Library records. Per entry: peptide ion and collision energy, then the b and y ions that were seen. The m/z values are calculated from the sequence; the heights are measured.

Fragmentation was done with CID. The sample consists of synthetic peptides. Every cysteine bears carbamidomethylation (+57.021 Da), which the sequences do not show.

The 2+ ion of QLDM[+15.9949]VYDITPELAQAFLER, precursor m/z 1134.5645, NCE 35
1964.967  1 = b17+ | 1911.952  1 = y16+ | 1851.883  1 = b16+ | 1764.917  2 = y15+ | 1704.815  2 = b15+ | 1665.848  16 = y14+ |
1633.778  3 = b14+ | 1505.719  3 = b13+ | 1502.785  22 = y13+ | 1434.682  3 = b12+ | 1387.758  18 = y12+ | 1321.598  2 = b11+ |
1274.674  90 = y11+ | 1192.555  1 = b10+ | 1173.626  100 = y10+ | 1095.503  17 = b9+ | 1076.573  2 = y9+ | 1070.535  3 = y18++ |
1013.993  2 = y17++ | 994.455  17 = b8+ | 956.480  1 = y16++ | 947.531  8 = y8+ | 881.371  5 = b7+ | 834.447  13 = y7+ |
833.428  1 = y14++ | 766.344  4 = b6+ | 763.410  7 = y6+ | 694.383  1 = y12++ | 635.351  6 = y5+ | 603.281  2 = b5+ |
587.317  1 = y10++ | 564.314  4 = y4+ | 504.212  1 = b4+ | 417.246  2 = y3+ | 357.177  1 = b3+

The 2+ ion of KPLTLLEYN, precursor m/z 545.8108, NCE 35
962.519  1 = y8+ | 958.561  88 = b8+ | 865.467  5 = y7+ | 795.497  100 = b7+ | 752.383  10 = y6+ | 666.455  44 = b6+ |
651.335  15 = y5+ | 553.371  14 = b5+ | 538.251  42 = y4+ | 479.784  19 = b8++ | 440.287  19 = b4+ | 425.167  17 = y3+ |
398.252  2 = b7++ | 339.239  15 = b3+ | 333.731  1 = b6++ | 296.124  63 = y2+ | 277.189  1 = b5++ | 226.155  5 = b2+ |
220.647  1 = b4++

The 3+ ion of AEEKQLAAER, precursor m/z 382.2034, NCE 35
770.404  2 = b7+ | 699.367  10 = b6+ | 586.283  12 = b5+ | 559.320  5 = y5+ | 537.283  14 = y9++ | 485.746  4 = b9++ |
472.762  83 = y8++ | 458.225  11 = b4+ | 446.236  36 = y4+ | 421.224  7 = b8++ | 408.240  11 = y7++ | 375.199  100 = y3+ |
350.187  31 = b6++ | 344.193  24 = y6++ | 330.130  12 = b3+ | 304.162  32 = y2+ | 293.645  8 = b5++ | 280.164  7 = y5++ |
223.622  9 = y4++ | 201.087  28 = b2+ | 188.103  5 = y3++ | 175.119  7 = y1+ | 152.584  1 = y2++

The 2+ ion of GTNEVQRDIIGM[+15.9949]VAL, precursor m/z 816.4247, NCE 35
1500.748  1 = b14+ | 1429.710  1 = b13+ | 1359.730  1 = y12+ | 1330.642  10 = b12+ | 1230.688  2 = y11+ | 1183.607  5 = b11+ |
1131.619  6 = y10+ | 1126.585  73 = b10+ | 1013.501  20 = b9+ | 1003.560  4 = y9+ | 900.417  3 = b8+ | 847.459  3 = y8+ |
787.914  38 = y14++ | 785.390  17 = b7+ | 750.877  100 = b14++ | 737.390  11 = y13++ | 732.432  9 = y7+ | 715.359  57 = b13++ |
680.369  6 = y12++ | 665.825  25 = b12++ | 629.289  5 = b6+ | 619.348  16 = y6+ | 592.307  1 = b11++ | 566.313  1 = y10++ |
563.796  1 = b10++ | 507.254  2 = b9++ | 506.264  15 = y5+ | 502.284  1 = y9++ | 501.230  2 = b5+ | 449.243  2 = y4+ |
402.162  1 = b4+ | 393.199  1 = b7++ | 302.207  4 = y3+ | 273.119  1 = b3+

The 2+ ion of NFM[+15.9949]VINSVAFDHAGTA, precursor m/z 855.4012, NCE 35
1519.700  3 = b14+ | 1462.678  1 = b13+ | 1448.684  12 = y14+ | 1391.641  7 = b12+ | 1301.648  18 = y13+ | 1254.582  21 = b11+ |
1202.580  39 = y12+ | 1139.555  19 = b10+ | 1089.496  63 = y11+ | 992.487  22 = b9+ | 975.453  47 = y10+ | 921.450  19 = b8+ |
888.421  26 = y9+ | 822.381  19 = b7+ | 810.877  61 = b15++ | 789.353  100 = y8+ | 760.354  15 = b14++ | 735.349  4 = b6+ |
718.315  99 = y7+ | 696.324  10 = b12++ | 651.328  10 = y13++ | 621.307  36 = b5+ | 571.247  31 = y6+ | 545.252  7 = y11++ |
508.222  41 = b4+ | 488.230  5 = y10++ | 456.220  10 = y5+ | 409.154  33 = b3+ | 395.180  1 = y8++ | 262.119  2 = b2+

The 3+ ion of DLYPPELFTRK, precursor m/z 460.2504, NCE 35
890.509  1 = y7+ | 828.414  1 = b7+ | 793.457  1 = y6+ | 715.330  1 = b6+ | 664.414  1 = y5+ | 632.358  1 = y10++ |
616.819  1 = b10++ | 586.287  1 = b5+ | 575.816  7 = y9++ | 551.330  1 = y4+ | 494.285  100 = y8++ | 489.234  1 = b4+ |
404.262  1 = y3+ | 397.232  1 = y6++ | 392.182  15 = b3+ | 332.711  1 = y5++ | 303.214  1 = y2+ | 276.169  1 = y4++ |
229.118  32 = b2+ | 152.111  1 = y2++ | 147.113  1 = y1+